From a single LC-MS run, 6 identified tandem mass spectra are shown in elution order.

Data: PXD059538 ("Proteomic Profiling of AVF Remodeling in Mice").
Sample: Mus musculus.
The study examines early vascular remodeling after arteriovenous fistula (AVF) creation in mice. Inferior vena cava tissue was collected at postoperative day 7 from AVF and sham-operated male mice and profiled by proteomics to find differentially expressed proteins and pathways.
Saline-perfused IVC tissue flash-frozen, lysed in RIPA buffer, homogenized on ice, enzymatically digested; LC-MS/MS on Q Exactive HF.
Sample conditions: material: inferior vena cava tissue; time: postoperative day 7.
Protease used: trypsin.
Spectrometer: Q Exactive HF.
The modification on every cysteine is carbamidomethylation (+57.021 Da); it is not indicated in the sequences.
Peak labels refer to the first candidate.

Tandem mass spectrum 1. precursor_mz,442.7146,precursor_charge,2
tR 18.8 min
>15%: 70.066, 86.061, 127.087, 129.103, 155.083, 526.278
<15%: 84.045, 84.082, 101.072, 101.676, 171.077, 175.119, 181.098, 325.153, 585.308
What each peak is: [(70.066, "Imm-P"), (84.045, "Imm-Q-NH3"), (101.072, "Imm-Q"), (127.087, "a2+"), (155.083, "b2+"), (175.119, "y1+")]
Rank 1: GPDQPSGAR
ID confidence: 90%
Modified residues: none; Backbone bonds with an ion: 2 of 8; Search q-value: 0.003; Source protein: Type II inositol 1,4,5-trisphosphate 5-phosphatase (Inpp5b, Q8K337); Protein positions: 271-279

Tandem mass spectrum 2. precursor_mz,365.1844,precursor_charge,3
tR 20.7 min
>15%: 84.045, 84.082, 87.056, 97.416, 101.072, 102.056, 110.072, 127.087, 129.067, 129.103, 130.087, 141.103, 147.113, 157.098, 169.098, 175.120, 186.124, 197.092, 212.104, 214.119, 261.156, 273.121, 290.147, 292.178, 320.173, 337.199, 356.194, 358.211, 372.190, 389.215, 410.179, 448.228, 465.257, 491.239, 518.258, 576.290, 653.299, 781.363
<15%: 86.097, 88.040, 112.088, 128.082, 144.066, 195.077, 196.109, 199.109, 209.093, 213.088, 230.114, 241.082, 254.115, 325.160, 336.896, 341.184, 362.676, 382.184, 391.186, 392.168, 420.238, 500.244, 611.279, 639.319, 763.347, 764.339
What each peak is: [(84.045, "Imm-E-H2O"), (88.040, "Imm-D"), (101.072, "Imm-Q"), (102.056, "Imm-E"), (112.088, "Imm-R-NH3"), (175.120, "y1+"), (273.121, "y2-NH3+"), (290.147, "y2+"), (292.178, "a2+"), (320.173, "b2+"), (372.190, "y3-NH3+"), (389.215, "y3+"), (420.238, "a3+"), (448.228, "b3+"), (500.244, "y4-H2O+"), (518.258, "y4+"), (576.290, "b4+")]
Rank 1: RYQQEVDR
ID confidence: 99%
Modified residues: none; Backbone bonds with an ion: 6 of 7; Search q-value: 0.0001

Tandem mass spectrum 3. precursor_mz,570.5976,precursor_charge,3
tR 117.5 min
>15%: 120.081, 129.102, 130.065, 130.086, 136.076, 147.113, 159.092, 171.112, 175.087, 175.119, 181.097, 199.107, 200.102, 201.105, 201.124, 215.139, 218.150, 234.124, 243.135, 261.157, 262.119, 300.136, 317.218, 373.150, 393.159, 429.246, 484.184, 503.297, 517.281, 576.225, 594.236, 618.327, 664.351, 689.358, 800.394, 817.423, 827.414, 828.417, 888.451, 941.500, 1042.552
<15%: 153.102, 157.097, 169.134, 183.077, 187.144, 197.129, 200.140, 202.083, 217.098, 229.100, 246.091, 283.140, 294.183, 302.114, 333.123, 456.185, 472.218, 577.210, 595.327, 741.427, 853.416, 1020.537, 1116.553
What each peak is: [(120.081, "Imm-F"), (129.102, "y1-H2O+"), (130.086, "y1-NH3+"), (147.113, "y1+"), (159.092, "Imm-W"), (171.112, "internal-VA"), (200.102, "internal-AQ"), (200.140, "y2-H2O+"), (201.105, "internal-PM-CO"), (201.124, "y2-NH3+"), (202.083, "internal-NS"), (218.150, "y2+"), (229.100, "internal-PM"), (234.124, "a2+"), (246.091, "internal-MN"), (262.119, "b2+"), (300.136, "internal-PMA"), (302.114, "internal-DW"), (317.218, "y3+"), (333.123, "internal-MNS"), (373.150, "internal-ADW"), (393.159, "b3+"), (472.218, "internal-ADWV"), (503.297, "y4+"), (576.225, "b5-H2O+"), (577.210, "b5-NH3+"), (594.236, "b5+"), (618.327, "y5+"), (689.358, "y6+"), (800.394, "y7-NH3+"), (817.423, "y7+"), (888.451, "y8+"), (1116.553, "y10+")]
Rank 1: NFMNSPMAQADWVAK
ID confidence: 99%
Modified residues: none; Backbone bonds with an ion: 11 of 14; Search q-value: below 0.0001; Source protein: Myosin-11 (Myh11, O08638); Protein positions: 19-33

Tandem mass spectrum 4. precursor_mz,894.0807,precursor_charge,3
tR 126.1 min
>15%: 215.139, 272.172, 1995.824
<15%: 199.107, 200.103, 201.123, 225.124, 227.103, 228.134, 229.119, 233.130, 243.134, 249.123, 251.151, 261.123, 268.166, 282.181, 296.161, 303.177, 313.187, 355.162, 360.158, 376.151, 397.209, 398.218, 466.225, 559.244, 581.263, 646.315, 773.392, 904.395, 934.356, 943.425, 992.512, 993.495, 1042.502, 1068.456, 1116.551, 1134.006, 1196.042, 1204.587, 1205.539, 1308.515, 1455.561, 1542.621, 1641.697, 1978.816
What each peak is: [(199.107, "internal-TP"), (200.103, "b2+"), (215.139, "internal-LT"), (227.103, "internal-PE"), (228.134, "internal-QV"), (251.151, "internal-IH"), (272.172, "y2+"), (296.161, "b3-NH3+"), (313.187, "b3+"), (355.162, "internal-PEQ"), (397.209, "b4-NH3+"), (1068.456, "y8+"), (1134.006, "y18++"), (1196.042, "b20-H2O++")]
Rank 1: QALTPEQVSFCTIHMQQYMDPR
ID confidence: 90%
Modified residues: only the fixed ones; Backbone bonds with an ion: 5 of 21; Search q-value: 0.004; Source protein: Spectrin alpha chain, erythrocytic 1 (Spta1, P08032); Protein positions: 2374-2395

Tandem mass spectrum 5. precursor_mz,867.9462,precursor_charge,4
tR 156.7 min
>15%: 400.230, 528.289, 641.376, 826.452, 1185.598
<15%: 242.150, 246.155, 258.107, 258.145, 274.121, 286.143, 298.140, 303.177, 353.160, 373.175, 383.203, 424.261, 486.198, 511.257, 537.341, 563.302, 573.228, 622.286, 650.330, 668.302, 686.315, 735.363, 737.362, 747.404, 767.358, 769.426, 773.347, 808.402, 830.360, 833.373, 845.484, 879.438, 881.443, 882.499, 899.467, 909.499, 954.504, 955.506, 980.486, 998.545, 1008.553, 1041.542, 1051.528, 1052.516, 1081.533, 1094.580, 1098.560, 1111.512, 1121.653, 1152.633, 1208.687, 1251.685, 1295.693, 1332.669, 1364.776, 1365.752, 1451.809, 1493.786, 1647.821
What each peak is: [(242.150, "internal-QL"), (246.155, "y2+"), (274.121, "internal-SW"), (303.177, "y3+"), (383.203, "y4-NH3+"), (400.230, "y4+"), (486.198, "internal-PSWD"), (511.257, "y5-NH3+"), (528.289, "y5+"), (537.341, "internal-PIVNL"), (573.228, "internal-PSWDS"), (641.376, "y6+"), (686.315, "internal-PSWDSL"), (769.426, "y7+"), (826.452, "y8+"), (954.504, "y9+"), (955.506, "y9+ M+1"), (1041.542, "y10+"), (1081.533, "y11-NH3+"), (1098.560, "y11+"), (1152.633, "b11+"), (1185.598, "y12+"), (1251.685, "b12+"), (1332.669, "y13+"), (1364.776, "b13+"), (1451.809, "b14+"), (1647.821, "y16+")]
Rank 1: GSVPIVNLKDEVLSPSWDSLFSGSQGQLQPGAR
ID confidence: 99%
Modified residues: none; Backbone bonds with an ion: 17 of 32; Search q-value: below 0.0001; Source protein: Collagen alpha-1(XVIII) chain (Col18a1, P39061); Protein positions: 1657-1689

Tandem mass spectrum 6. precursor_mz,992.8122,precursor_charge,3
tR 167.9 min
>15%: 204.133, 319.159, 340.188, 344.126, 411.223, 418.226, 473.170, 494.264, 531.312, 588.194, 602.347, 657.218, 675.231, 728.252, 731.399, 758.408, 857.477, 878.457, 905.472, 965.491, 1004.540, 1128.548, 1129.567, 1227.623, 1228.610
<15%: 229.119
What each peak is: [(204.133, "y2+"), (319.159, "y3+"), (340.188, "internal-PLE"), (344.126, "internal-PMD"), (411.223, "internal-PLEA"), (418.226, "y4+"), (473.170, "internal-PMDE"), (531.312, "y5+"), (588.194, "internal-PMDED"), (602.347, "y6+"), (731.399, "y7+"), (758.408, "b7+"), (857.477, "b8+"), (878.457, "y8+"), (965.491, "y9+"), (1004.540, "b9+"), (1128.548, "y10+"), (1227.623, "y11+")]
Rank 1: VPLEATFVFPMDEDSAVYSFEALVDGK
ID confidence: 99%
Modified residues: none; Backbone bonds with an ion: 13 of 26; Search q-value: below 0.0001; Source protein: von Willebrand factor A domain-containing protein 5A (Vwa5a, Q99KC8); Protein positions: 45-71